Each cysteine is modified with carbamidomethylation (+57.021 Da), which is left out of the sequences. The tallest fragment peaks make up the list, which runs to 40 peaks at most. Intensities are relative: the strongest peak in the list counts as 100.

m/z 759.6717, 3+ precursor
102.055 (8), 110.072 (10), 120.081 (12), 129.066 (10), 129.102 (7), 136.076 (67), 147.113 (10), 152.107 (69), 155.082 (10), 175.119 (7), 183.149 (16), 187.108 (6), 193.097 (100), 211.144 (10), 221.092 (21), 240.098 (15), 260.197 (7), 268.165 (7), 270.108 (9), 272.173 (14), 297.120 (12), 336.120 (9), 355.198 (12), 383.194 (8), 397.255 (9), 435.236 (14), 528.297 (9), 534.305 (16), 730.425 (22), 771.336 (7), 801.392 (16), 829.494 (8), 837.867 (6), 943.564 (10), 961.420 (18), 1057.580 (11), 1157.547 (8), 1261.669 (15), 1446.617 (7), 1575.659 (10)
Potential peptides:
  GYDGPIVECEK(cr)CGSEMHLK, probability 0.99
PTMs: crotonylation on K11 | Chemical formula: C96H149N25O33S3 | Precursor mass error: +0.9 ppm | Matched intensity: 60% | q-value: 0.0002 | Protein: DNA topoisomerase 1 (topA, P06612) | Position in protein: 703-721 | Protein's organism: Escherichia coli | Measured neutral mass: 2275.993 Da | Order not fixed by the main ion series: G1-Y2, G4-I6, C9-E10, G13-E15
Fragment assignments: [(147.113, "y1 +K"), (260.197, "y2 +L"), (397.255, "y3 +H"), (528.297, "y4 +M"), (801.392, "y7 +GSE"), (961.420, "y8 +C"), (1157.547, "y9 +K(cr)"), (1446.617, "y11 +CE"), (1575.659, "y12 +E"), (837.867, "y13^2 +V"), (221.092, "b2 +GY"), (336.120, "b3 +D"), (129.102, "y1-H2O"), (193.097, "a2"), (155.082, "internal-GP"), (183.149, "internal-PI-CO"), (211.144, "internal-PI"), (268.165, "internal-GPI"), (270.108, "internal-DGP"), (383.194, "internal-DGPI"), (102.055, "E immonium"), (110.072, "H immonium"), (136.076, "Y immonium")]

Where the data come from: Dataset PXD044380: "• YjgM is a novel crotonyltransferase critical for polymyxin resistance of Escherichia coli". The sample was obtained from Escherichia coli. Cleavage enzyme: trypsin. Tandem mass spectra were obtained on Q Exactive by means of HCD fragmentation.